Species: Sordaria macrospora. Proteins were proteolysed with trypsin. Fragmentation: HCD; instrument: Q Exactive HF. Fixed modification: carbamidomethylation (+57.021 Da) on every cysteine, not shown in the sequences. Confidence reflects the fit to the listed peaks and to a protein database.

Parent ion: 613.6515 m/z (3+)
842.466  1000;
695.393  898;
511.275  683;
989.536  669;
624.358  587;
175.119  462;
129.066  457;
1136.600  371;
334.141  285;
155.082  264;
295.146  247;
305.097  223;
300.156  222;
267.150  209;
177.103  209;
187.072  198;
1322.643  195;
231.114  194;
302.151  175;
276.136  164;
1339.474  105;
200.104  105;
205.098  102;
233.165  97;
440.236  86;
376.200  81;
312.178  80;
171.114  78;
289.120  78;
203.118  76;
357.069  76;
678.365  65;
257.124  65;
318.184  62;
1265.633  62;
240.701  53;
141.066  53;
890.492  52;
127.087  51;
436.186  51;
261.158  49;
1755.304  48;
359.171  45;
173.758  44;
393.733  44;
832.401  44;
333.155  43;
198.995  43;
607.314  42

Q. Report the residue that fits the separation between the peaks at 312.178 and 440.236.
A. The two peaks differ by 128.058; this matches glutamine (Q), residue mass 128.059.

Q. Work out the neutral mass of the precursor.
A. A neutral mass of 1837.933 Da follows from (m/z − 1.00728) × 3.

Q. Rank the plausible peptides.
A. GAAGFLGEFFFAIAQHR
Probability: 0.99

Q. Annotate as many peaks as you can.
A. 129.066 b_2; 171.114 int LG; 175.119 y_1; 177.103 int GF-CO; 187.072 int GE; 200.104 b_3; 205.098 int GF; 233.165 int FL-CO; 257.124 b_4; 261.158 int FL; 276.136 int AGF; 295.146 y_2-NH3; 300.156 int LGE; 312.178 y_2; 318.184 int GFL; 334.141 int GEF; 440.236 y_3; 511.275 y_4; 624.358 y_5; 678.365 y_6-NH3; 695.393 y_6; 832.401 b_9-H2O; 842.466 y_7; 989.536 y_8; 1136.600 y_9; 1265.633 y_10; 1322.643 y_11

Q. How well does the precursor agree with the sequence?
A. The m/z should be 613.6494 in theory, so the error is +3.4 ppm.

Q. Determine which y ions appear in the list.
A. y1, y2, y3, y4, y5, y6, y7, y8, y9, y10 and y11.

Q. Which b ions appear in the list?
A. b2, b3 and b4.

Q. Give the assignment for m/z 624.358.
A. mz=624.358; ion=y_5; description=the last 5 residues (IAQHR), charge 1+